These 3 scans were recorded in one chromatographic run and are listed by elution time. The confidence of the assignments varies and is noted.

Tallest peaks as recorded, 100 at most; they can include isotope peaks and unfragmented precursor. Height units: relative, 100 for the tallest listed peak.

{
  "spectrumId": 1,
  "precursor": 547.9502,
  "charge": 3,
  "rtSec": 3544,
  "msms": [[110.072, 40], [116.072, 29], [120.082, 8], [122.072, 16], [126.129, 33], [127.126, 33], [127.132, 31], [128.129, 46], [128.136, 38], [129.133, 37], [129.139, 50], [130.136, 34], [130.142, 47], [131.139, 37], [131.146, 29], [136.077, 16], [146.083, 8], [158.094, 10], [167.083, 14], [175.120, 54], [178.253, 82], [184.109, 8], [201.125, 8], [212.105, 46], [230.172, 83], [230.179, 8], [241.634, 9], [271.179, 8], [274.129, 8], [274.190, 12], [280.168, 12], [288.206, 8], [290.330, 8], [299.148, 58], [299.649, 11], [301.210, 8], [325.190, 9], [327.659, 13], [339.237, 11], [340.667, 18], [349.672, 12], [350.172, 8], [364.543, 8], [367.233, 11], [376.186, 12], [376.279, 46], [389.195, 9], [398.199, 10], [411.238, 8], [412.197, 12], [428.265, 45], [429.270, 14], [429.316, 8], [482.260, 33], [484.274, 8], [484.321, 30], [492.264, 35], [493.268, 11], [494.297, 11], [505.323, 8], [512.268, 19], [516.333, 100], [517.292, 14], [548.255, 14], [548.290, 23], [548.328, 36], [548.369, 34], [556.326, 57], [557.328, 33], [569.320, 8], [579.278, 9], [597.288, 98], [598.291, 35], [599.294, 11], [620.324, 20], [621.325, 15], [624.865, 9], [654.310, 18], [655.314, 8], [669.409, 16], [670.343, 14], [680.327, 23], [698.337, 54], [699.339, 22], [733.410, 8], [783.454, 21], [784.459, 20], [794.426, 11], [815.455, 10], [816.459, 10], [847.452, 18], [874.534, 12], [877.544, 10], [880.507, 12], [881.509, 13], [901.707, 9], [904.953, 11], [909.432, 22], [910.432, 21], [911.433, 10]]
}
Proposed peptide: [TMT6plex]-HDDTPNIQGM[Oxidation]IR
Estimated probability: 99%
Theoretical neutral mass: 1640.8143 Da | Taxon: Desulfitobacterium hafniense
Labelled peaks:
597.288  b3
230.172  intact tag
299.148  b3^2+
556.326  y5-CH4SO
175.120  y1
698.337  b4
129.139  reporter
130.142  reporter
128.129  reporter
428.265  y4-CH4SO
110.072  immonium H
128.136  reporter
129.133  reporter
131.139  reporter
492.264  y4
598.291  b3 13C
130.136  reporter
127.126  reporter
557.328  y5-CH4SO 13C
482.260  b2
126.129  reporter
127.132  reporter
131.146  reporter
680.327  b4-H2O
909.432  b6
699.339  b4 13C
910.432  b6 13C
783.454  y7-CH4SO
620.324  y5
784.459  y7-CH4SO 13C
340.667  b4-H2O^2+
847.452  y7
669.409  y6-CH4SO
621.325  y5 13C
670.343  a4
429.270  y4-CH4SO 13C
349.672  b4^2+
880.507  y8-CH4SO
299.649  b3^2+ 13C
493.268  y4 13C
367.233  b1
599.294  b3 13C2
339.237  a1
158.094  y1-NH3
911.433  b6 13C2
398.199  b5^2+
241.634  b2^2+
389.195  b5-H2O^2+
325.190  PNI internal
579.278  b3-H2O
733.410  y6
350.172  b4^2+ 13C
271.179  y2-NH3
288.206  y2

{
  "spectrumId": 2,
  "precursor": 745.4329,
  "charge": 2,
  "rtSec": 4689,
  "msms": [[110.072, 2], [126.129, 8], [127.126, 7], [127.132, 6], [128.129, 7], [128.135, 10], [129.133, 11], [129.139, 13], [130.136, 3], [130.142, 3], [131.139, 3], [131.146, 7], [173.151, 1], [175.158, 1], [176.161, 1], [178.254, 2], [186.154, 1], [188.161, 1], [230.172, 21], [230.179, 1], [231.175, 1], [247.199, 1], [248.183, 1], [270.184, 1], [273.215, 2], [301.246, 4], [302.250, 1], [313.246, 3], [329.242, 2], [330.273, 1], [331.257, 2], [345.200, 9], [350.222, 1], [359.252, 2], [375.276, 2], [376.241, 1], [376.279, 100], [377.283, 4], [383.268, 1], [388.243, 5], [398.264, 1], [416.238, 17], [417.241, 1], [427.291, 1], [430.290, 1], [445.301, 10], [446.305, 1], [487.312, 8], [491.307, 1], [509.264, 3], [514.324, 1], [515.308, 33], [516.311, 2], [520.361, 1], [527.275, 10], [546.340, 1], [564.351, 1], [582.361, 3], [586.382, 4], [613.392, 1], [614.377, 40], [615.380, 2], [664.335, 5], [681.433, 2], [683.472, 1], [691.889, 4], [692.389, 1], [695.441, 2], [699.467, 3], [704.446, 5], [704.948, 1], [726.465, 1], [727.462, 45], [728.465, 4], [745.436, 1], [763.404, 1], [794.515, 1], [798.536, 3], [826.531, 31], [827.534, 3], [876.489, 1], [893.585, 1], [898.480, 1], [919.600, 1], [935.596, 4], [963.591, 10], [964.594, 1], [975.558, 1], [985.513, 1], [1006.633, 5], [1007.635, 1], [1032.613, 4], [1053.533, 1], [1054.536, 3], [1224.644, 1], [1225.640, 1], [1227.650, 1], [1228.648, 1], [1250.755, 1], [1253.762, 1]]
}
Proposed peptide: [TMT6plex]-DAVVLVHC[Trioxidation]K[TMT6plex]
Estimated probability: 90%
Theoretical neutral mass: 1488.8376 Da | Taxon: Desulfitobacterium hafniense
Labelled peaks:
376.279  y1
727.462  b5
614.377  b4
515.308  b3
826.531  b6
230.172  intact tag
416.238  b2
129.139  reporter
129.133  reporter
527.275  y2
128.135  reporter
963.591  b7
345.200  b1
126.129  reporter
487.312  a3
131.146  reporter
128.129  reporter
127.126  reporter
127.132  reporter
388.243  a2
664.335  y3
586.382  a4
377.283  y1 13C
935.596  a7
728.465  b5 13C
130.142  reporter
699.467  a5
509.264  y2-H2O
130.136  reporter
827.534  b6 13C
798.536  a6
131.139  reporter
615.380  b4 13C
359.252  y1-NH3
110.072  immonium H
516.311  b3 13C
964.594  b7 13C
231.175  intact tag 13C
745.436  precursor^2+
876.489  y5
763.404  y4
975.558  y6
350.222  LVH internal
417.241  b2 13C
383.268  AVVL internal
270.184  AVV internal

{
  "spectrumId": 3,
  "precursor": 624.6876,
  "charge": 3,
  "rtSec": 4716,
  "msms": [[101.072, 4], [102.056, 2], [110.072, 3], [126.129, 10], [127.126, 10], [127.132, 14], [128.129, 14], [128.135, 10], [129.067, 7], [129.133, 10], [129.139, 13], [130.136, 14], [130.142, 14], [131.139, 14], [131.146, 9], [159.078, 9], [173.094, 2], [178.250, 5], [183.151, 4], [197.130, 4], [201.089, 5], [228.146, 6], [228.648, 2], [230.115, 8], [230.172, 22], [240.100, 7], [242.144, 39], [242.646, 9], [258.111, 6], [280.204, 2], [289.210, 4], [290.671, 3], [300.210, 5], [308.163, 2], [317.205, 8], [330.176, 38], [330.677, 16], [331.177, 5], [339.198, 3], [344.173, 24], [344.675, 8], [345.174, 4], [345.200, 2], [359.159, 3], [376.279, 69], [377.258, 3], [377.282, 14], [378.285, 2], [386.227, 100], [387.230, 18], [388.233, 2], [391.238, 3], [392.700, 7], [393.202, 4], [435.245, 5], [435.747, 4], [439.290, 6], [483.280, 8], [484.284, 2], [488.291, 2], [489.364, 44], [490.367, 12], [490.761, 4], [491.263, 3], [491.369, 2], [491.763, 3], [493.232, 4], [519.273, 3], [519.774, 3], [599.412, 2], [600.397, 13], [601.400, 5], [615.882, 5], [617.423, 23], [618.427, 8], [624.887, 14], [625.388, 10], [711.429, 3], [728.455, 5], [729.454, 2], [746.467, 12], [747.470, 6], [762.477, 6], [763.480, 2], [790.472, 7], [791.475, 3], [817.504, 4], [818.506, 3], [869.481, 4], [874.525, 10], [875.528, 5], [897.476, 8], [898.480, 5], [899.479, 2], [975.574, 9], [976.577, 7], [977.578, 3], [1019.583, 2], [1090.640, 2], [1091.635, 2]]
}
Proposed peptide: [TMT6plex]-SC[Carbamidomethyl]P[Oxidation]PPITGAEQLK[TMT6plex]
Estimated probability: 60%
Labelled peaks:
376.279  y1
489.364  y2
617.423  y3
230.172  intact tag
127.132  reporter
130.136  reporter
377.282  y1 13C
131.139  reporter
128.129  reporter
130.142  reporter
129.139  reporter
600.397  y3-NH3
490.367  y2 13C
746.467  y4
128.135  reporter
127.126  reporter
874.525  y6
126.129  reporter
129.133  reporter
131.146  reporter
975.574  y7
897.476  b6
618.427  y3 13C
317.205  b1
230.115  TGA internal
976.577  y7 13C
240.100  GAE-H2O internal
258.111  GAE internal
747.470  y4 13C
728.455  y4-H2O
601.400  y3-NH3 13C
875.528  y6 13C
898.480  b6 13C
817.504  y5
869.481  a6
289.210  a1
101.072  immonium Q
359.159  TGAE internal
977.578  y7 13C2
818.506  y5 13C
491.369  y2 13C2
899.479  b6 13C2
599.412  y3-H2O
102.056  immonium E
378.285  y1 13C2
308.163  P[Oxidation]PP internal
488.291  y7^2+
729.454  y4-H2O 13C

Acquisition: This one is from Desulfitobacterium hafniense DCB-2. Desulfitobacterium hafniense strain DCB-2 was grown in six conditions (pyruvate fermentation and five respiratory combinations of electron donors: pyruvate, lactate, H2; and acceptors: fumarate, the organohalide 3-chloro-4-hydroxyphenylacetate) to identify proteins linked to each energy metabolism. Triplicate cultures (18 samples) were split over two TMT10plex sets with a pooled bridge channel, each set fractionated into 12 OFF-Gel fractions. Sample details: strain: DCB-2; material: cells; extract: OFF-Gel peptide fraction; fraction: 04. Enzyme: trypsin. Instrument: Orbitrap Fusion Lumos, HCD.